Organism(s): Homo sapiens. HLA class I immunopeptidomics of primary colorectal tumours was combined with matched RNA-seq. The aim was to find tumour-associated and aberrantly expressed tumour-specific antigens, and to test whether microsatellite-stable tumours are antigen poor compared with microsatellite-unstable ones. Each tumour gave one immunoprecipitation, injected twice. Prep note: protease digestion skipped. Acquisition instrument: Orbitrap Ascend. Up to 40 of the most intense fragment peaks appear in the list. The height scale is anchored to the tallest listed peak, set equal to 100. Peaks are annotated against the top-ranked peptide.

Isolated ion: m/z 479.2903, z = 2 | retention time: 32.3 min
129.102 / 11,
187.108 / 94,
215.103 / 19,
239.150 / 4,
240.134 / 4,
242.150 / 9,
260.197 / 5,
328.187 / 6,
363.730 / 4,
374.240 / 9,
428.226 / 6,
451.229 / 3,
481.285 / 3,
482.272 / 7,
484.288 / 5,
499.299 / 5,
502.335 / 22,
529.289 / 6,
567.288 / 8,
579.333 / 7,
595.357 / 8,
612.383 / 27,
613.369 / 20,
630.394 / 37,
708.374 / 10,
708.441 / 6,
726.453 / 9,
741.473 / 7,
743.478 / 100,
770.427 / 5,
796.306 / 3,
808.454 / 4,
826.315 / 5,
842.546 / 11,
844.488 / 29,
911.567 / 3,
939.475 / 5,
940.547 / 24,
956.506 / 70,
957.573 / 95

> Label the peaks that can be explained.
260.20 is y2+ | 374.24 is y3+ | 502.34 is y4+ | 630.39 is y5+ | 743.48 is y6+ | 842.55 is y7+ | 215.10 is b2+ | 328.19 is b3+ | 613.37 is y5-NH3+ | 726.45 is y6-NH3+ | 363.73 is y6-NH3++ | 187.11 is a2+ | 957.57 is precursor+ | 242.15 is internal IQ | 484.29 is internal IQKN | 499.30 is internal QKNK

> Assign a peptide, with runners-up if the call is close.
DVIQKNKL [0.99]